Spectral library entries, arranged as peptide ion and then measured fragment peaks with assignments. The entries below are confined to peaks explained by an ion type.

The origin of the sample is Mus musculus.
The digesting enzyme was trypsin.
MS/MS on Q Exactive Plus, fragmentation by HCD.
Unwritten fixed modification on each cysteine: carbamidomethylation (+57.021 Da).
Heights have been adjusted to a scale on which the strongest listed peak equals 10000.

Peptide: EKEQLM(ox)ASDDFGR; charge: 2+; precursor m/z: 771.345
{175.12, 3027} (y1);{205.09, 553} (FG internal);{232.14, 1385} (y2);{240.13, 7031} (b2-H2O);
{258.14, 952} (b2);{369.18, 2908} (b3-H2O);{379.21, 10000} (y3);{387.19, 3210} (b3);
{494.23, 3601} (y4);{609.26, 2527} (y5);{611.30, 654} (b5-NH3);{628.33, 648} (b5);
{696.29, 4395} (y6);{739.34, 1102} (prec-CH4SO++);{767.33, 7729} (y7);{850.37, 7363} (y8-CH4SO);
{914.36, 3638} (y8);{963.45, 3472} (y9-CH4SO);{1027.44, 3215} (y9);{1091.50, 1389} (y10-CH4SO);
{1284.54, 2483} (y11)
Match confidence: 90%

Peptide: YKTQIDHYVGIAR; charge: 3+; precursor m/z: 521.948
{110.07, 3508} (H immonium);{136.08, 10000} (Y immonium);{158.09, 260} (y1-NH3);{175.12, 2655} (y1);
{246.16, 480} (y2);{275.14, 616} (b2-NH3);{292.16, 1272} (b2);{408.23, 217} (y7++);
{416.26, 3318} (y4);{465.74, 247} (y8++);{515.33, 3712} (y5);{627.83, 218} (y11-H2O++);
{636.84, 1532} (y11++);{678.39, 3229} (y6);{700.88, 525} (y12++);{815.45, 2008} (y7);
{886.44, 775} (b7);{1043.56, 1281} (y9)
Match confidence: 99%